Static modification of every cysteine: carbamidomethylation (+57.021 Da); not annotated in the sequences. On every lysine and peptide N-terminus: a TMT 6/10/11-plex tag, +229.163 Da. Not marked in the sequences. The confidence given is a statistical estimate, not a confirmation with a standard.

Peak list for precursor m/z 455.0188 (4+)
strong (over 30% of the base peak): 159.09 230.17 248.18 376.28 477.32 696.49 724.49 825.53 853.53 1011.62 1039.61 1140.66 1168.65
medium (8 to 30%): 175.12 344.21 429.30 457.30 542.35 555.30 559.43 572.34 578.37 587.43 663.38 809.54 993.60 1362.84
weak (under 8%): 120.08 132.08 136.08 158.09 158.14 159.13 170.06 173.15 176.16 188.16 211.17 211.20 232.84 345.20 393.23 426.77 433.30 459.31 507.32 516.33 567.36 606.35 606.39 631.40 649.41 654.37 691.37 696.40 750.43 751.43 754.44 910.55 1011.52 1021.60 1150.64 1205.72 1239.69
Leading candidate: KHEWEATTK 99%
Modified residues: only the fixed ones
Theoretical neutral mass: 1816.0452 Da
Mass error: +0.5 ppm
Backbone bonds with an ion: 8 of 8
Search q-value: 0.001
Ion assignments: b(3) at 853.53; y(1) at 376.28; b(5) at 1168.65; y(2) at 477.32; b(2) at 724.49; tag ion at 230.17; W immonium at 159.09; b(4) at 1039.61; a(5) at 1140.66; a(4) at 1011.62; a(2) at 696.49; a(3) at 825.53; y(3) at 578.37; b(1) at 587.43; a(1) at 559.43; y(4) at 649.41; b(6) at 1239.69; b(5)-H2O at 1150.64; b(4)-H2O at 1021.60; y(4)-H2O at 631.40; y(2)-H2O at 459.31

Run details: Protein digestion was performed with trypsin. MS used: Q Exactive. Charge deconvolution was applied to those fragments whose charge was readable.